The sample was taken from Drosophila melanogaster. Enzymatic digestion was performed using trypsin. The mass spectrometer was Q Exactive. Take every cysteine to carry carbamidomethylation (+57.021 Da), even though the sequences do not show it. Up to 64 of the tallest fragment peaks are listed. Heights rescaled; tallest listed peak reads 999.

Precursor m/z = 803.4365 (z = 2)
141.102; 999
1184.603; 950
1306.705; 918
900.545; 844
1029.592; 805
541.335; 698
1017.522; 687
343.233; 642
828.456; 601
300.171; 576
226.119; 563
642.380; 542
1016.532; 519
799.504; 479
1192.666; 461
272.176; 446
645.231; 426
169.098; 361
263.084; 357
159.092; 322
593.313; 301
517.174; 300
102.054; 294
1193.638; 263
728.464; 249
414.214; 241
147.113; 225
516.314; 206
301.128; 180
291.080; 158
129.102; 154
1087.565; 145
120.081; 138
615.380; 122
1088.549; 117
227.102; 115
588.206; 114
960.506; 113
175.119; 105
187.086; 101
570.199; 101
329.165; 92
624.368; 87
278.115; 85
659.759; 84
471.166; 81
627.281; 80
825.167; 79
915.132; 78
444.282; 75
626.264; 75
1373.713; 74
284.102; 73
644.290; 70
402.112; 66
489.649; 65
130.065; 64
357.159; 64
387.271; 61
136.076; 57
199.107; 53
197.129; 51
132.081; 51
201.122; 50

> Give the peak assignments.
y11 = 1306.705, y8 = 900.545, y9 = 1029.592, b2 = 300.171, y7 = 799.504, y10 = 1192.666, a2 = 272.176, imm. W = 159.092, imm. E = 102.054, y6 = 728.464, b3 = 414.214, y4 = 516.314, y5 = 615.380, y1 = 175.119, y3 = 387.271, imm. Y = 136.076

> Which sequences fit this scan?
IWNYETALVELVR, confident, 99%